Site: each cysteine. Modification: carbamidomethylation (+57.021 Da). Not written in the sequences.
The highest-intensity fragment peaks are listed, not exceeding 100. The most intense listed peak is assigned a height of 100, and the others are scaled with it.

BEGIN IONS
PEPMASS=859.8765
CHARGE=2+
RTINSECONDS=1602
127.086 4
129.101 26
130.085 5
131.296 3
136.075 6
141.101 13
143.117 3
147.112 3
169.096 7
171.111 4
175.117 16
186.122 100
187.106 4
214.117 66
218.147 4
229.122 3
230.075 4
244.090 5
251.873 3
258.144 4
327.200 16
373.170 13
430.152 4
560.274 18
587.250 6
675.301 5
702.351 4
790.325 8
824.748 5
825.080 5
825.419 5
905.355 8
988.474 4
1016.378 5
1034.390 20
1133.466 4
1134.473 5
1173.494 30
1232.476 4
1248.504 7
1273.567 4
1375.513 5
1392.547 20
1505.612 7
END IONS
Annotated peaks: 147.112 [y1], 218.147 [y2], 560.274 [y5], 675.301 [y6], 790.325 [y7], 905.355 [y8], 1034.390 [y9], 1133.466 [y10], 1248.504 [y11], 1392.547 [y13], 1505.612 [y14], 214.117 [b2], 327.200 [b3], 129.101 [y1-H2O], 130.085 [y1-NH3], 1016.378 [y9-H2O], 1375.513 [y13-NH3], 186.122 [a2], 143.117 [internal LG-CO], 171.111 [internal LG], 230.075 [internal DN], 258.144 [internal LGS], 373.170 [internal LGSD], 1134.473 [y10 iso1]
First choice: NVLGSDVEDDDNNNAK (prob. 0.99)
PTMs: none; Calculated mass: 1717.7391 Da; Mass error: -0.4 ppm; Backbone bonds with an ion: 11 of 15; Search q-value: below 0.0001; Precursor neutral mass: 1717.738 Da; Order not shown by the fragments: N1-V2, G4-S5

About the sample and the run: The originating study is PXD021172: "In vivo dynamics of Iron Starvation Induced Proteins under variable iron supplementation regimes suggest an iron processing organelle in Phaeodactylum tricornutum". Species: Phaeodactylum tricornutum. Recorded for this sample: material: cells. The peptides come from proteins digested with trypsin. Tandem mass spectra were obtained on Q Exactive Plus.